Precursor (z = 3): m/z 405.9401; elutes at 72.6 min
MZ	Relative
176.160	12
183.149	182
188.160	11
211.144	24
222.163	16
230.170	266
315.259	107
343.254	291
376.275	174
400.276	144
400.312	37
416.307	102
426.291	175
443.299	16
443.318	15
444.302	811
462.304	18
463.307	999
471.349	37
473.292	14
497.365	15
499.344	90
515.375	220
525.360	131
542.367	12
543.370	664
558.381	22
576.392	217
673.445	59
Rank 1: [TMT6plex]-LTVPISK[TMT6plex]
Reliability: 0.99
Mods: a TMT 6/10/11-plex tag on the N-terminus and a TMT 6/10/11-plex tag on K7; Molecular formula: C51[13C]8H104N10[15N]2O14; Calculated mass: 1214.8004 Da; Precursor error: -1.6 ppm; Matched intensity: 91%; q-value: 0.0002; From protein: Bent, isoform F (bt, D1YSG0); Position in protein: 4149-4155; Taxon: Drosophila melanogaster; Order not shown by the fragments: none
Assignments: 463.307 [y2], 444.302 [b2], 543.370 [b3], 343.254 [b1], 230.170 [intact tag], 515.375 [a3], 576.392 [y3], 183.149 [internal PI-CO], 426.291 [b2-H2O], 376.275 [y1], 525.360 [b3-H2O], 315.259 [a1], 416.307 [a2], 673.445 [y4], 211.144 [internal PI], 558.381 [y3-H2O]

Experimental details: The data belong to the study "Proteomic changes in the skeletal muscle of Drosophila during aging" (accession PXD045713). The specimen is from Drosophila melanogaster. Conditions of this sample: run type: fraction series; strain: w1118; material: thorax (skeletal muscle), male; mixed conditions: age 1 week and 8 weeks; fraction: 12. The protein sample was treated with trypsin for digestion. Instrument and fragmentation method: Orbitrap Fusion, HCD.